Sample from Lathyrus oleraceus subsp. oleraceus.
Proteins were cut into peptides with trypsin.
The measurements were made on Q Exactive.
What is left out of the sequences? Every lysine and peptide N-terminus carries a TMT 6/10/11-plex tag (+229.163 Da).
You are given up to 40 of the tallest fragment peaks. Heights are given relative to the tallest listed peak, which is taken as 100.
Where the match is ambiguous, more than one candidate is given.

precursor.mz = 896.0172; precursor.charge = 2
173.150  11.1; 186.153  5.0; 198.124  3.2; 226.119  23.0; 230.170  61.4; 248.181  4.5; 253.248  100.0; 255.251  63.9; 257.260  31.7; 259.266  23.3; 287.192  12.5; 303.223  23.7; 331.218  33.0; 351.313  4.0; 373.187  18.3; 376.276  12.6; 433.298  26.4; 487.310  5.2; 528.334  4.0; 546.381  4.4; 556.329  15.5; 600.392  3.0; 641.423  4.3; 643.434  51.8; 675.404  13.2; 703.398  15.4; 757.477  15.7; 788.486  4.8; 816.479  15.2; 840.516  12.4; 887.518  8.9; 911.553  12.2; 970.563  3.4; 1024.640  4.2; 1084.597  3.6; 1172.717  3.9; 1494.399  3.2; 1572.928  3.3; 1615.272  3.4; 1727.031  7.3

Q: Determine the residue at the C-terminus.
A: That is lysine (K).

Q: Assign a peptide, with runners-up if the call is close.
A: TPQFLAM(ox)NPLGK
Probability correct: 0.99

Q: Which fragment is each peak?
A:
m/z 230.17: whole tag
m/z 303.22: a1
m/z 331.22: b1
m/z 373.19: internal PQF
m/z 376.28: y1
m/z 433.30: y2
m/z 528.33: a3
m/z 546.38: y3
m/z 556.33: b3
m/z 643.43: y4
m/z 675.40: a4
m/z 703.40: b4
m/z 757.48: y5
m/z 788.49: a5
m/z 816.48: b5
m/z 840.52: y6-64
m/z 887.52: b6
m/z 911.55: y7-64
m/z 1024.64: y8-64
m/z 1084.60: b8-64

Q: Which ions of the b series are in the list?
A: b1, b3, b4, b5 and b6.

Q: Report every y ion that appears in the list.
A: y1, y2, y3, y4 and y5.

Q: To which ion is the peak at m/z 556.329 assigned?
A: The m/z 556.329 peak is b3, meaning the first 3 residues (TPQ), charge 1+.